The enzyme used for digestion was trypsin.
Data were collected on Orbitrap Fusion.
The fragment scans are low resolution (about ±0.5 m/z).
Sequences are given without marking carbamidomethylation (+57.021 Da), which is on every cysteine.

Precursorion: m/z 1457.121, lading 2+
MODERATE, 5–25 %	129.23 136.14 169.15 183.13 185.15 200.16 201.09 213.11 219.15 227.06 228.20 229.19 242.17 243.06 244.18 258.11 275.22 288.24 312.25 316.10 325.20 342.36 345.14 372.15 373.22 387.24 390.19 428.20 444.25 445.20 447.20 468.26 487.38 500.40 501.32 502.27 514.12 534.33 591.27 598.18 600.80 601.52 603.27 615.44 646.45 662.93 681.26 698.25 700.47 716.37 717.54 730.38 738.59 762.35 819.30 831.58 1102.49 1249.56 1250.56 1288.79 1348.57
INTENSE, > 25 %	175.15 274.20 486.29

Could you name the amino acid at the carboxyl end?
Arginine [R].

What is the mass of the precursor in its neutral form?
Subtract 1.00728 from the m/z and multiply the result by 2: 2912.227 Da.

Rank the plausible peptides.
GNAM(ox)GPAFWEEM(ox)PDVFGTLDDDPDVR [0.99]

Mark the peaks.
  274.20 y2+
  486.29 y4+
  175.15 y1+
  487.38 y4+ M+1
  1249.56 y11+
  373.22 b4-NH3+
  243.06 b3+
  468.26 y4-H2O+
  598.18 b7-NH3+
  1102.49 y10+
  447.20 b5+
  716.37 y6+
  1250.56 y11+ M+1
  390.19 b4+
  372.15 b4-H2O+
  762.35 b8+
  1348.57 y12+

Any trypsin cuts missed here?
None were missed.

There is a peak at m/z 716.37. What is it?
The ion y6+ accounts for m/z 716.37: the last 6 residues (DDPDVR), charge 1+.